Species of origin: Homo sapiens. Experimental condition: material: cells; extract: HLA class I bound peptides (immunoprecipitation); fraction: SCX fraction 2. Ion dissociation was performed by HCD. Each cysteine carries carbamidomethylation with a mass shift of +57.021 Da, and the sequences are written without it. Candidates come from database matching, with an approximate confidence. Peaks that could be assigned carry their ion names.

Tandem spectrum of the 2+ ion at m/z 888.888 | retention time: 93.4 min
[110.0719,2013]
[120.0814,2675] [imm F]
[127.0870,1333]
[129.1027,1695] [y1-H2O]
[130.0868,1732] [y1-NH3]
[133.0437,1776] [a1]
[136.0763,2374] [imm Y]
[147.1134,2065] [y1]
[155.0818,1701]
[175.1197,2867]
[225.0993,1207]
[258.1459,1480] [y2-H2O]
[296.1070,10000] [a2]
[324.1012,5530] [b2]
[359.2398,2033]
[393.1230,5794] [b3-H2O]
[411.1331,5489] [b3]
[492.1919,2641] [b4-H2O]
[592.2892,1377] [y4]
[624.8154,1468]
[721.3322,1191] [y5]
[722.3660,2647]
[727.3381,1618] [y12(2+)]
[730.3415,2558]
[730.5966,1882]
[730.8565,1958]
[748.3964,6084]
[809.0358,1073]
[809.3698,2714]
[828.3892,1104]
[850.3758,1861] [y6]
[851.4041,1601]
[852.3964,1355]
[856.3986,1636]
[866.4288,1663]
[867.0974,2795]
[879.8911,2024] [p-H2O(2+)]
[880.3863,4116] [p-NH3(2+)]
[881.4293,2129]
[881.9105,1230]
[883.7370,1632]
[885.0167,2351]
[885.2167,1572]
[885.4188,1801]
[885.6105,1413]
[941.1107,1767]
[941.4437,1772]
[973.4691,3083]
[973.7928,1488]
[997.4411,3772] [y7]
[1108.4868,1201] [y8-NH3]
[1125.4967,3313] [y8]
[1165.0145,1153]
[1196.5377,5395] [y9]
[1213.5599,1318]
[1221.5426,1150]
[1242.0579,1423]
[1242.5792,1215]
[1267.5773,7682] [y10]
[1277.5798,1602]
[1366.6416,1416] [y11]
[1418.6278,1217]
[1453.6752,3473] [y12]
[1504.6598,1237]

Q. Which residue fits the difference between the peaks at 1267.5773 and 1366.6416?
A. The interval measures 99.0643 and matches valine (V), residue mass 99.0684.

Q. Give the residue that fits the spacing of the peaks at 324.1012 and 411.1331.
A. Peak-to-peak difference 87.0319; matches serine (S), residue mass 87.0320.

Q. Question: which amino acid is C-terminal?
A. Residue: lysine (K).

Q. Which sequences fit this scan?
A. CYSVAAQFEECREK
Probability: 0.99

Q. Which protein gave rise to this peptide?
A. DnaJ homolog subfamily C member 13 (DNAJC13, O75165), residues 1480 to 1493.

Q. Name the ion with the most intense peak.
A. m/z 296.1070 is labelled a2, which refers to the first 2 residues (CY), charge 1+, minus CO.

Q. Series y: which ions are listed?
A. y1, y4, y5, y6, y7, y8, y9, y10, y11 and y12.